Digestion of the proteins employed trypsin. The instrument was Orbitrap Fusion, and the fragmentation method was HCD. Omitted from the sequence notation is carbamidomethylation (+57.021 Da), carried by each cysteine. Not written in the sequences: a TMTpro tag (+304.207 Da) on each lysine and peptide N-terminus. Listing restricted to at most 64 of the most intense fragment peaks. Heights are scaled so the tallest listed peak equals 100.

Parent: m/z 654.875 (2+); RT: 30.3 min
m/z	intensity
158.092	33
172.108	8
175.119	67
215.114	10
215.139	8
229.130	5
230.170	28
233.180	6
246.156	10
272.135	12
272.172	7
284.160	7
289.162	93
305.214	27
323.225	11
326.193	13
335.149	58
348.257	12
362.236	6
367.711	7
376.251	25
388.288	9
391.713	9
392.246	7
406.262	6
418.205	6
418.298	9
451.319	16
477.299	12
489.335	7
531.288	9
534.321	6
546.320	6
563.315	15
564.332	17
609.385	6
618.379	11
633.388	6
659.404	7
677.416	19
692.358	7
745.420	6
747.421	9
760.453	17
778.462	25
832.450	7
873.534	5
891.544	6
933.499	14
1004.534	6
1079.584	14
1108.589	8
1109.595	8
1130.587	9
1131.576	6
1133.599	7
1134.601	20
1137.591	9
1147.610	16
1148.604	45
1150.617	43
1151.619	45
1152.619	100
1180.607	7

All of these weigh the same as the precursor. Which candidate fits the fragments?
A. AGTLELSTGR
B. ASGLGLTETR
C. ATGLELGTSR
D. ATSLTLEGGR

Pick D, ATSLTLEGGR.

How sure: 99%
Peaks accounted for: y1-NH3+ (158.092); y1+ (175.119); y2-NH3+ (215.114); y3-NH3+ (272.135); y3+ (289.162); intact tag (305.214); a1+ (348.257); b1+ (376.251); y4+ (418.205); b2+ (477.299); y5+ (531.288); b3-H2O+ (546.320); b3+ (564.332); b4-H2O+ (659.404); b4+ (677.416); y7+ (745.420); b5-H2O+ (760.453); b5+ (778.462); y8+ (832.450); b6-H2O+ (873.534); b6+ (891.544); y9+ (933.499)